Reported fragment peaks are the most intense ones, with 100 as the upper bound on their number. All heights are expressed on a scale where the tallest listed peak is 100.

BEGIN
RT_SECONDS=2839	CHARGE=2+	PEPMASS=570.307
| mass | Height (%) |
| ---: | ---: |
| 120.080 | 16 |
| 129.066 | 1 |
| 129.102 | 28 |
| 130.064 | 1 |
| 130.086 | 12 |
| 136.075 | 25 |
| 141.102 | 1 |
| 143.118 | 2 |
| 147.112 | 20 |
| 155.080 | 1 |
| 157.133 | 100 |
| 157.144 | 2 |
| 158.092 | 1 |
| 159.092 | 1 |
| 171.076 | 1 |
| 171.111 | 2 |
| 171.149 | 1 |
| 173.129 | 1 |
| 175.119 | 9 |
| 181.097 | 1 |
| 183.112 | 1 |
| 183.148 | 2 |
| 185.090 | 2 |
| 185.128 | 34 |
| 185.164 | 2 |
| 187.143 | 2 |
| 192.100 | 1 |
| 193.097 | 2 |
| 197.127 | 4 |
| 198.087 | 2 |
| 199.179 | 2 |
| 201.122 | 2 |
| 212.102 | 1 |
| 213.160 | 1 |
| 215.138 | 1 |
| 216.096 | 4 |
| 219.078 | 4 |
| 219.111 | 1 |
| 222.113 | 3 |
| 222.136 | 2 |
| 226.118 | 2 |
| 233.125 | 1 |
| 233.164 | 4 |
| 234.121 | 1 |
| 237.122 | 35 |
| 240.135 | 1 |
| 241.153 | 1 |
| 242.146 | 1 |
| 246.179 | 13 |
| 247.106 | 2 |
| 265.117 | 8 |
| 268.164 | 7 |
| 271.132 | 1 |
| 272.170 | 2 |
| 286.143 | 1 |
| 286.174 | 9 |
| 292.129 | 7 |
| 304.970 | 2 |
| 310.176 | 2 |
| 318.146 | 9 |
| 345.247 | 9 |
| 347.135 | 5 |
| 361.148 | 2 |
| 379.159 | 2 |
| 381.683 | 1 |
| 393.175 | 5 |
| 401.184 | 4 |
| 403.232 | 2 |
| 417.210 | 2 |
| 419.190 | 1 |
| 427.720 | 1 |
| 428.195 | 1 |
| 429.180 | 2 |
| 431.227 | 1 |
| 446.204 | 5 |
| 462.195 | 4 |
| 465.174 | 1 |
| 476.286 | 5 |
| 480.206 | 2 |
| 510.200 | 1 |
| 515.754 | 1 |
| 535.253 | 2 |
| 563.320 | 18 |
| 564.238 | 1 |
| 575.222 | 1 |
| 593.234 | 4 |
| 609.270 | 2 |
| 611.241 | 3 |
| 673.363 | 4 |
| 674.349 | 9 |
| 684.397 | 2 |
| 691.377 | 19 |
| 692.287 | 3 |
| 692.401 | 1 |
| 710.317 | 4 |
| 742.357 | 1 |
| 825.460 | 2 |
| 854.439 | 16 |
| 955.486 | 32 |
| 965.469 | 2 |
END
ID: AITYQSMVVK (0.99)
Mods: none | Molecular formula: C51H86N12O15S | Calculated mass: 1138.6056 Da | Matched intensity: 78% | Cleavages seen: 8 of 9 | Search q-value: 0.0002 | Organism: Mus musculus | Precursor neutral mass: 1138.599 Da
Peak labels: 129.102 y1-18; 130.086 y1-17; 136.075 immonium Y; 147.112 y1; 157.133 a2; 185.128 b2; 187.143 int IT-28; 197.127 int IT-18; 198.087 int QS-18; 215.138 int IT; 216.096 int QS; 219.078 int SM; 237.122 int TY-28; 246.179 y2; 247.106 int TY-18; 265.117 int TY; 268.164 b3-18; 286.174 b3; 292.129 int YQ; 318.146 int SMV; 345.247 y3; 347.135 int QSM; 361.148 int YQS-18; 379.159 int YQS; 393.175 int TYQ; 427.720 y7^2+; 431.227 b4-18; 446.204 int QSMV; 476.286 y4; 480.206 int TYQS; 510.200 int YQSM; 563.320 y5; 673.363 y6-18; 674.349 y6-17; 691.377 y6; 854.439 y7; 955.486 y8

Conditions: Sample species: Mus musculus. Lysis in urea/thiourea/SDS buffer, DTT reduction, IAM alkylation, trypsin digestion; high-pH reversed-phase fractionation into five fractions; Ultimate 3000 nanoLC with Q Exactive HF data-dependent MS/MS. Sample details: material: male germ cells; fraction: fraction 4. Protein digestion was performed with trypsin. Setup: Q Exactive HF, HCD.